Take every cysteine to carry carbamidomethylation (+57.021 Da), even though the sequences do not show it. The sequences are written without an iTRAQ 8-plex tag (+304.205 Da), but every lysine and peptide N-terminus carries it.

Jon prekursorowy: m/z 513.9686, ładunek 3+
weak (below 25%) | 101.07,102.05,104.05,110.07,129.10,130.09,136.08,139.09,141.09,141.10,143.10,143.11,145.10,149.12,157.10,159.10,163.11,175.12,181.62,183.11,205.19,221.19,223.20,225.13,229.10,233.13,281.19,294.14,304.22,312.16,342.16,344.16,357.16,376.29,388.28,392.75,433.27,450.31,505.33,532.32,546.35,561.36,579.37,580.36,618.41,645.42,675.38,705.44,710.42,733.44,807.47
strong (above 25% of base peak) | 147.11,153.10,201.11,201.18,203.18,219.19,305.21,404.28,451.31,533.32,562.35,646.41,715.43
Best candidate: VELSPMQK (prob. 99%)
Molecular formula: C54[13C]14H118N16[15N]2O19S | Theoretical neutral mass: 1538.8952 Da | Error: -7.3 ppm | Explained intensity: 52% | Bonds covered: 7 of 7 | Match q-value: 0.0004 | Observed mass: 1538.884 Da | Residues whose order the peaks leave open: none
Annotation: y1 451.31, y2 579.37, y3 710.42, y4 807.47, b1 404.28, b2 533.32, b3 646.41, b4 733.44, y2-18 561.36, y2-17 562.35, b4-18 715.43, a2 505.33, a3 618.41, a4 705.44, int PM-28 201.11, int PM 229.10, immonium Q 101.07, immonium E 102.05, immonium M 104.05, tag ion 305.21

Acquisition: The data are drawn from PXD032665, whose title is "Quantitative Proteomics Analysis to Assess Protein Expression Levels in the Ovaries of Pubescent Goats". Origin (species): Capra hircus. Digestion enzyme: trypsin. The instrument in this experiment was Q Exactive HF.